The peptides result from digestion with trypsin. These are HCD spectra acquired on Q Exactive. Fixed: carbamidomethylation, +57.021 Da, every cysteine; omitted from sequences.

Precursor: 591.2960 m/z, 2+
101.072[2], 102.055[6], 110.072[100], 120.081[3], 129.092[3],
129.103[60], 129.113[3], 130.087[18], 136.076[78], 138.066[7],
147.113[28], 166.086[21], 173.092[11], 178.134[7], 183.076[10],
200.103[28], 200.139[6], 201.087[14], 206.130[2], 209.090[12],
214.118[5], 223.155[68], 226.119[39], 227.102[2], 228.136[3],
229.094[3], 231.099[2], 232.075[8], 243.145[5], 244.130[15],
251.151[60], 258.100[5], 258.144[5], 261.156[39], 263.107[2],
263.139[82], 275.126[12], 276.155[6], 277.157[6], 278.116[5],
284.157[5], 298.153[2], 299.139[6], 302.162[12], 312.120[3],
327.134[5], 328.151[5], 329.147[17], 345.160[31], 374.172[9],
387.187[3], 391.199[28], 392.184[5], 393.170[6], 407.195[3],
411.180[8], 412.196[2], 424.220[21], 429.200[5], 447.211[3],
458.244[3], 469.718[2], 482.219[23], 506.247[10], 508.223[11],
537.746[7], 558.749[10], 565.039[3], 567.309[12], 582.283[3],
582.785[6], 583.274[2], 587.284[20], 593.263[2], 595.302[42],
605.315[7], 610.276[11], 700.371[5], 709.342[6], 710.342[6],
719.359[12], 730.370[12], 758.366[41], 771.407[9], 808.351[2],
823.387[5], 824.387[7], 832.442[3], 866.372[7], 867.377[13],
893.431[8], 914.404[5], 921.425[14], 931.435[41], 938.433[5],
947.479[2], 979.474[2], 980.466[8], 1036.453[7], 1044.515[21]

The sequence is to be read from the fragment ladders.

With a charge of 2+, the precursor at m/z 591.2960 amounts to 1180.577 Da as a neutral molecule.

y series, C-terminal residue first, counted from water plus a proton (19.018):
y1 147.113: +128.095 = K
y2 261.156: +114.043 = N
y3 424.220: +163.064 = Y
y4 587.284: +163.064 = Y
y5 700.371: +113.087 = L/I
y6 771.407: +71.036 = A
y7 931.435: +160.028 = C(+57.02)
y8 1044.515: +113.080 = L/I
Mass difference, last y ion to MH+: 137.07 = H

The b ladder begins at 1.007 (a proton) and is read from the N-terminus:
b2 251.151: +250.144 = tentatively H + L/I, order unknown
b3 411.180: +160.029 = C(+57.02)
b4 482.219: +71.039 = A
b5 595.302: +113.083 = L/I
b6 758.366: +163.064 = Y
b7 921.425: +163.059 = Y
Gap from the last b ion to MH+ - H2O: 242.15 = tentatively K + N, order unknown

With a calculated mass of 1180.570 Da, HLCAIYYNK is the matched peptide. These steps cannot tell L from I.

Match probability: 90%
Annotation: 110.072 -> H immonium, 129.103 -> y1-H2O, 130.087 -> y1-NH3, 136.076 -> Y immonium, 147.113 -> y1, 223.155 -> a2, 232.075 -> int CA, 243.145 -> y2-H2O, 244.130 -> y2-NH3, 251.151 -> b2, 261.156 -> y2, 277.157 -> int IY, 278.116 -> int YN, 298.153 -> b5²⁺, 299.139 -> int YY-CO, 327.134 -> int YY, 345.160 -> int LCA, 393.170 -> b3-H2O, 407.195 -> y3-NH3, 411.180 -> b3, 424.220 -> y3, 458.244 -> int LCAI, 482.219 -> b4, 508.223 -> int CAIY, 567.309 -> a5, 582.283 -> prec-H2O²⁺, 582.785 -> prec-NH3²⁺, 587.284 -> y4, 595.302 -> b5, 700.371 -> y5, 730.370 -> a6, 758.366 -> b6, 771.407 -> y6, 893.431 -> a7, 914.404 -> y7-NH3, 921.425 -> b7, 931.435 -> y7, 1044.515 -> y8
Probable second peptide in the scan: HHATYVNNLNVTEEK/3 at m/z 590.29, with 275.126 -> b2, 276.155 -> y2, 447.211 -> b4, 506.247 -> y4, 605.315 -> y5, 610.276 -> b5, 709.342 -> b6, 719.359 -> y6, 823.387 -> b7, 832.442 -> y7